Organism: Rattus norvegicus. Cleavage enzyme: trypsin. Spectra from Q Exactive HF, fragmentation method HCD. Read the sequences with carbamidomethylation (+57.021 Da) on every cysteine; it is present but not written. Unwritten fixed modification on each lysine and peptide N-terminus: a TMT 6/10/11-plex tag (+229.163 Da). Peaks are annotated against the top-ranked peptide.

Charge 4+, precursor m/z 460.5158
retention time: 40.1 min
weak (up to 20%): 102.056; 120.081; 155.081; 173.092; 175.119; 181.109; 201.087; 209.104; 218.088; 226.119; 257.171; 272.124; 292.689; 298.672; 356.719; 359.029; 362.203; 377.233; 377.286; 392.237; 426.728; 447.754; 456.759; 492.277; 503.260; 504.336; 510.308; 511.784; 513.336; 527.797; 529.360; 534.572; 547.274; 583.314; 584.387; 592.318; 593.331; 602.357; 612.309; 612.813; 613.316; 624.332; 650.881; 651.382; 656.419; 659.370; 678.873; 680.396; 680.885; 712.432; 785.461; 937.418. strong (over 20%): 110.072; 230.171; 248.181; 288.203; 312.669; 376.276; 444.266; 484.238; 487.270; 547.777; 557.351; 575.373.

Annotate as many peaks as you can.
102.06 imm(E) | 110.07 imm(H) | 230.17 tag ion | 272.12 internal EAA | 356.72 y4++ | 376.28 y1 | 392.24 y5++ | 444.27 b2 | 447.75 y6-H2O++ | 456.76 y6++ | 492.28 y7++ | 504.34 y2 | 527.80 y8++ | 529.36 a3 | 557.35 b3 | 575.37 y3 | 583.31 y9-H2O++ | 592.32 y9++ | 656.42 b4 | 712.43 y4 | 785.46 b5

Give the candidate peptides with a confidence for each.
VDLVEAAEAHAQK
Estimated probability: 0.99

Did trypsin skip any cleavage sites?
There are none.